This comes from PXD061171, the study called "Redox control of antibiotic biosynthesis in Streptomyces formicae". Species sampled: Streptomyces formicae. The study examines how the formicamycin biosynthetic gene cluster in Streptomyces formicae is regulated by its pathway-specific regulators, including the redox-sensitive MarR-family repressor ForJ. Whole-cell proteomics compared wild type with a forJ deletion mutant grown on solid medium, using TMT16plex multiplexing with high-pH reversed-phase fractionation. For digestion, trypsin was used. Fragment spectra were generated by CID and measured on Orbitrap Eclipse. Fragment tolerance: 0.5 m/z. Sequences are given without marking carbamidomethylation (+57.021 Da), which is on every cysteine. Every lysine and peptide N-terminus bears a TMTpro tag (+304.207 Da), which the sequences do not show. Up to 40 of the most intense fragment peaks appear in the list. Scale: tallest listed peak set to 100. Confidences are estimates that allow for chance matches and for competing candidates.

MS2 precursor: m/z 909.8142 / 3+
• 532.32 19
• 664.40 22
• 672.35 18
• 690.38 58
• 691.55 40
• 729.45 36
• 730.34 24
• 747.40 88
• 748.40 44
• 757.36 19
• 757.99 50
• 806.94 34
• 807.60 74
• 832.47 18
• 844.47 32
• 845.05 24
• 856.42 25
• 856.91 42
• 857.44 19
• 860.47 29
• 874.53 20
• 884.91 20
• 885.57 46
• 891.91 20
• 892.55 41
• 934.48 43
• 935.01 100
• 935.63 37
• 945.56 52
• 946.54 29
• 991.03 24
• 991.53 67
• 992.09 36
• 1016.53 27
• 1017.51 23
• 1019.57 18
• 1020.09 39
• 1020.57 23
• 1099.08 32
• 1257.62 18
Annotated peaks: 532.32 is y5, 664.40 is y14^2, 672.35 is y7-H2O or b9^2, 690.38 is y7, 747.40 is y8, 748.40 is y8 M+1, 806.94 is b12^2, 832.47 is b4, 856.91 is b13^2, 860.47 is y9, 884.91 is b14^2, 891.91 is y19^2, 935.01 is b15^2, 945.56 is b5, 946.54 is b5 M+1, 991.53 is b16^2, 1016.53 is y11, 1019.57 is b17^2, 1099.08 is b19^2
Proposed peptide: DPWELPDVSGLVVGVLGGTGDQGR
Probability correct: 0.90
Modified residues: only the fixed ones
Mass error: +0.3 ppm
Bonds covered: 10 of 23
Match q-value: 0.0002
Organism: Streptomyces formicae
Observed mass: 2726.421 Da